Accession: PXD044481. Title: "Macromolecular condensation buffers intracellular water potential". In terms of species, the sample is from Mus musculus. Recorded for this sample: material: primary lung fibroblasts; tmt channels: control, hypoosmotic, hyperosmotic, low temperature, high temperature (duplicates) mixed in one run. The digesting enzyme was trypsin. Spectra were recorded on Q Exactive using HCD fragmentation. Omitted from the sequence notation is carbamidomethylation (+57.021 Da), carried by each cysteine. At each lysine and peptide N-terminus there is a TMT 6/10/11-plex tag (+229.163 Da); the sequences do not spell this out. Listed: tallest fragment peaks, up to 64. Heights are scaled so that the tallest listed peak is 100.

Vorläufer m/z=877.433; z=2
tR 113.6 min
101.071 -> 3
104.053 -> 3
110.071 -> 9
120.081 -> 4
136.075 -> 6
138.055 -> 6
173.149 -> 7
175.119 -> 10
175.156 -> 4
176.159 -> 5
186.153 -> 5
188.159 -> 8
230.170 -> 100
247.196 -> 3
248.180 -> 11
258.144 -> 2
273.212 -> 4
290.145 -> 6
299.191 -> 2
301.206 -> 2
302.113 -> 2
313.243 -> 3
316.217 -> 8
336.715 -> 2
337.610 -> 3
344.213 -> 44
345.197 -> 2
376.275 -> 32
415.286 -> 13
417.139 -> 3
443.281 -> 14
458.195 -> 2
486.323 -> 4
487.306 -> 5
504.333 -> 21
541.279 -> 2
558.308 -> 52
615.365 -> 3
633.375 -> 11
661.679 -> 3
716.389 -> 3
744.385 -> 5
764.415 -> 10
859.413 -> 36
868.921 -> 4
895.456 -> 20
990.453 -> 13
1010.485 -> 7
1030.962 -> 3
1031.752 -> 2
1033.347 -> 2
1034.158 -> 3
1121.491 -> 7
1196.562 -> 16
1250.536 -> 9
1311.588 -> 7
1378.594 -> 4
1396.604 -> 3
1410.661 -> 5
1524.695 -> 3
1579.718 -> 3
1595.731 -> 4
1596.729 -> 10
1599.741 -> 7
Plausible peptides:
* NVDWDMMEQK: 99%
Mods: only the fixed ones
Matched intensity: 76%
Backbone bonds with an ion: 9 of 9
From protein: Protein kinase C iota type (Prkci, Q62074)
Species: Mus musculus
Neutral mass: 1752.851 Da
Residues the ladder does not order: none
Peak identities: 101.071 -> imm Q, 104.053 -> imm M, 230.170 -> tag ion, 302.113 -> int. DW, 316.217 -> a1, 344.213 -> b1, 376.275 -> y1, 415.286 -> a2, 417.139 -> int. DWD, 443.281 -> b2, 486.323 -> y2-H2O, 487.306 -> y2-NH3, 504.333 -> y2, 541.279 -> b3-NH3, 558.308 -> b3, 615.365 -> y3-H2O, 633.375 -> y3, 716.389 -> a4, 744.385 -> b4, 764.415 -> y4, 859.413 -> b5, 868.921 -> prec-NH3 2+, 895.456 -> y5, 990.453 -> b6, 1010.485 -> y6, 1121.491 -> b7, 1196.562 -> y7, 1250.536 -> b8, 1311.588 -> y8, 1378.594 -> b9, 1410.661 -> y9